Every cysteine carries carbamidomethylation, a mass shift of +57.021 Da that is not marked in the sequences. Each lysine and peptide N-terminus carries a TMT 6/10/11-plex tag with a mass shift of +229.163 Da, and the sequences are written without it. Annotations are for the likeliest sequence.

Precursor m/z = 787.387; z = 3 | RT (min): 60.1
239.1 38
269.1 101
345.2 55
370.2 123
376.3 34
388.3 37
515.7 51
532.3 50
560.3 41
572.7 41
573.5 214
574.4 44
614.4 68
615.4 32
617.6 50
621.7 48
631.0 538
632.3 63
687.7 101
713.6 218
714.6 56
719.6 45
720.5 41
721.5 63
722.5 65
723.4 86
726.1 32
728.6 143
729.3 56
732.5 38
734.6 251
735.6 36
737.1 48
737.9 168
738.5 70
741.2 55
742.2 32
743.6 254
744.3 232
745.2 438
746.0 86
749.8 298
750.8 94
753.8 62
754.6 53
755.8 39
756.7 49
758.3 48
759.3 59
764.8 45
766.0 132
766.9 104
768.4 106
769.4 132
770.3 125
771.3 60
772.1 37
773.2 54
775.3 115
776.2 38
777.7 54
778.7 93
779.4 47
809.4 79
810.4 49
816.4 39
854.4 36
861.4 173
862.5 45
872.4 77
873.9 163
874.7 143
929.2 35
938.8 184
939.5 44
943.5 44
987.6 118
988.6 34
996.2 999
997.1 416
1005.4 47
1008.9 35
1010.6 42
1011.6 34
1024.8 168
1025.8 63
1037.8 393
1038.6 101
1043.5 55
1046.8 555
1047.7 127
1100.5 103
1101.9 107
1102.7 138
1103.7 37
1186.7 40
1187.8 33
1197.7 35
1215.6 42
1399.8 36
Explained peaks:
* 269.1 = y2+
* 370.2 = y3+
* 614.4 = y5+
* 872.4 = y7+
* 1100.5 = y9+
* 1215.6 = y10+
* 345.2 = b1+
* 573.5 = b6++
* 631.0 = b7++
* 687.7 = b8++
* 745.2 = b9++
* 809.4 = b10++
* 873.9 = b11++
* 938.8 = b12++
* 996.2 = b13++
* 1046.8 = b14++
* 854.4 = y7-H2O+
* 1037.8 = b14-H2O++
* 615.4 = y5+ M+1
Suggested sequence: DNLTKDDLDEEEDTHL 0.99
PTMs: only the fixed ones
Calculated monoisotopic mass: 2359.1433 Da
Intensity explained: 39%
Bonds covered: 10 of 15
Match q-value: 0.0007

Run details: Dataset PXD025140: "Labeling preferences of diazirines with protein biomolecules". Species of origin: Homo sapiens. Sample details: strain: SK-N-SH; material: cells; extract: streptavidin enrichment of probe-labelled proteins, tryptic peptides; fraction: fraction 1. Enzyme used for proteolysis: trypsin. The mass spectrometer used was Orbitrap Fusion, with CID as the fragmentation method. Expect fragment mass errors of up to 0.5 m/z.